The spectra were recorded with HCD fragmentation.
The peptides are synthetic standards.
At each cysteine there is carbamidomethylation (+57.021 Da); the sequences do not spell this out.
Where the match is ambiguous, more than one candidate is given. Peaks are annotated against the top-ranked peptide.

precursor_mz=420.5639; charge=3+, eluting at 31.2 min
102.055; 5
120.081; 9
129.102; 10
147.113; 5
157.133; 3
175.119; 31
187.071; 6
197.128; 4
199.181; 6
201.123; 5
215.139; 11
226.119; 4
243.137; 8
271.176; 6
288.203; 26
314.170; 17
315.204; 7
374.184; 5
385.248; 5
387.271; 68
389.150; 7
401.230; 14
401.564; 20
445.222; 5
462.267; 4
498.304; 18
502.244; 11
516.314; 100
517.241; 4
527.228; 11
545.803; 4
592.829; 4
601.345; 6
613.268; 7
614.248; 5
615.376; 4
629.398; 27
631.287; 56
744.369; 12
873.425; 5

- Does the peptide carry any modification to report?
  None to report.

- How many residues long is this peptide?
  11 amino acid residues.

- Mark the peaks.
  y4 = 516.314, y3 = 387.271, b6 = 631.287, y1 = 175.119, y5 = 629.398, y2 = 288.203, y4-H2O = 498.304, b7 = 744.369, b5 = 502.244, internal-MAGE = 389.150, y5²⁺ = 315.204, y2-NH3 = 271.176, internal-GE = 187.071, immonium E = 102.055, b4 = 445.222, b3 = 374.184, b2-NH3 = 226.119

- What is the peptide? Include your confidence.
  NKMAGELEVLR (very high, 98%)

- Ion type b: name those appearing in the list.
  b3, b4, b5, b6 and b7.

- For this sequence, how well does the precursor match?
  The error is -0.4 ppm, given a calculated m/z of 420.5641.

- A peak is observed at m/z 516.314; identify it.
  Peak m/z 516.314 -> y4: the last 4 residues (EVLR), charge 1+.

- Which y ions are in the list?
  y1, y2, y3, y4 and y5.